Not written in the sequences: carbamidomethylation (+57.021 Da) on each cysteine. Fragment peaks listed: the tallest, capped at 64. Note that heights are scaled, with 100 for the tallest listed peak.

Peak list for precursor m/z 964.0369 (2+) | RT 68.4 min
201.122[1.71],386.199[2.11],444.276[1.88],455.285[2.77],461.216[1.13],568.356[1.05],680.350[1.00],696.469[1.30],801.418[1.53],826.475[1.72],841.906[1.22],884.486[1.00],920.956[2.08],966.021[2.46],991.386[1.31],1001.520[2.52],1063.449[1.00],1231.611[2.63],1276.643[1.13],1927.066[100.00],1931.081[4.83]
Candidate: VLIELKPDIATVACGTAR, tentative, 60%
Neutral mass: 1926.059 Da
Peaks accounted for: b4 (455.285), y13++ (680.350), b6 (696.469), y15++ (801.418), y10-H2O (1001.520), y12 (1231.611), precursor (1927.066)

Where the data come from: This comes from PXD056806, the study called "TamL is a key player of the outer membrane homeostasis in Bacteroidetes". Taxon: Flavobacterium johnsoniae. Sample conditions: medium: CYE medium. The proteins were cleaved with trypsin. Acquisition instrument: timsTOF Pro.